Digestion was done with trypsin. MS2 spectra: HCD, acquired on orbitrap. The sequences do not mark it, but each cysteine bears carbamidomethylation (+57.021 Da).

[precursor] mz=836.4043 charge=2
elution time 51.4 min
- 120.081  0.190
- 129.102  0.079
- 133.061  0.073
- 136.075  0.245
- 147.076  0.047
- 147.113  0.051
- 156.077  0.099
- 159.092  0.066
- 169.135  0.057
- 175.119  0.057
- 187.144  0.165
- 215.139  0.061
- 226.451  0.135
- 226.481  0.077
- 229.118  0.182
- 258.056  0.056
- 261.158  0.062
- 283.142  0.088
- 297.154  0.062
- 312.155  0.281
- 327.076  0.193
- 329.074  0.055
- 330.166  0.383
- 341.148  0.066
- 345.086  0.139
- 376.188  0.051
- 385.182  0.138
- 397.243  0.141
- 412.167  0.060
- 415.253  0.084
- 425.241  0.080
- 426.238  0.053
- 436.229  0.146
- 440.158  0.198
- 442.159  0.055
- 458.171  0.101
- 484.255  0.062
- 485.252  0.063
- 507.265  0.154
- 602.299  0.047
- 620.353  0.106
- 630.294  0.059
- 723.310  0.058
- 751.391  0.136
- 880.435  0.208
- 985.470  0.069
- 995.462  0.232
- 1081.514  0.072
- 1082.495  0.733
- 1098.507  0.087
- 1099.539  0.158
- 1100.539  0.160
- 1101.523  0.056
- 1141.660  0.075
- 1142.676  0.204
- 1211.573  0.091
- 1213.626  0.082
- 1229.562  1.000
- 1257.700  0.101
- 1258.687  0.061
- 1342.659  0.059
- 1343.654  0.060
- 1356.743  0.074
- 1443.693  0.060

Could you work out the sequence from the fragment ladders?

Charge 2+ and m/z 836.4043 put the neutral mass of the precursor at 1670.794 Da.

y series, read from the C-terminus, beginning at water plus a proton (19.018):
y1 175.119: +156.101 = R
y ion 436.229: +261.110 = a gap consistent with F + N
y ion 507.265: +71.036 = A
y ion 620.353: +113.088 = L/I
y ion 751.391: +131.038 = M
y ion 880.435: +129.044 = E
y ion 995.462: +115.027 = D
y ion 1082.495: +87.033 = S
y ion 1229.562: +147.067 = F
y ion 1443.693: +214.131 = a gap consistent with L/I + T
Between the last y ion and the whole peptide (MH+): 228.11 = a gap consistent with D + L/I, or E + V, or M + P

b series, N-terminal residue first, counted from a proton (1.007):
b2 229.118: +228.111 = a gap consistent with D + L/I, or E + V, or M + P
b3 330.166: +101.048 = T

b 330.166 plus y 1229.562 differs from the neutral mass plus two protons by 113.08 = L/I

Partial sequence: [228.111 Da]TLFSDEMLA[261.110 Da]R. Each L may be isoleucine.

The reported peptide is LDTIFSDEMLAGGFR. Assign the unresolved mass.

LD weighs 228.111, for the gap of 228.111.
GGF weighs 261.111, for the gap of 261.110.
Calculated mass 1670.797 Da; observed 1670.794 Da.

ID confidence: confident, 99%
Fragment matches: 175.12 = y1+, 436.23 = y4+, 507.27 = y5+, 620.35 = y6+, 751.39 = y7+, 880.44 = y8+, 995.46 = y9+, 1082.50 = y10+, 1229.56 = y11+, 1443.69 = y13+, 229.12 = b2+, 330.17 = b3+, 312.16 = b3-H2O+, 425.24 = b4-H2O+, 187.14 = internal TI-CO, 215.14 = internal TI, 261.16 = internal IF, 120.08 = F immonium